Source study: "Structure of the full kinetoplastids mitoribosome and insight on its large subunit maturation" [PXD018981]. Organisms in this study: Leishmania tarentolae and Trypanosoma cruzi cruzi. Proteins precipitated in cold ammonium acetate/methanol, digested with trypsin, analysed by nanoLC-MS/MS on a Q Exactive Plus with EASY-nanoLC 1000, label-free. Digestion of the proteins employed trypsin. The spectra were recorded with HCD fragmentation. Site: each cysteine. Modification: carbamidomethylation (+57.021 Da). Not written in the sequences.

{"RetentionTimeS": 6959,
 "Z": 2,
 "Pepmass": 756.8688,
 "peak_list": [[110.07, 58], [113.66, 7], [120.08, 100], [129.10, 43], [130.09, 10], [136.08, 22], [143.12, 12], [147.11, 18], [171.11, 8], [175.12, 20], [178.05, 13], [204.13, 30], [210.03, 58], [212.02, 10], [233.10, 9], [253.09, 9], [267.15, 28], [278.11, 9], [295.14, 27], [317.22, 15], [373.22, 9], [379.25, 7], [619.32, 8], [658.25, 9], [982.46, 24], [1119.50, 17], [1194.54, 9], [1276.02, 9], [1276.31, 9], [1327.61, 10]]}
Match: FFVHDFTMGNLGK, 99%
Modifications: none
Theoretical neutral mass: 1511.7231 Da
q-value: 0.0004
Protein's organism: Leishmania tarentolae
Peak identities: H immonium (110.07) | F immonium (120.08) | y1-H2O (129.10) | y1-NH3 (130.09) | internal LG-CO (143.12) | y1 (147.11) | internal LG (171.11) | y2 (204.13) | internal TM (233.10) | internal HD (253.09) | a2 (267.15) | b2 (295.14) | y3 (317.22) | y6 (619.32) | y9 (982.46)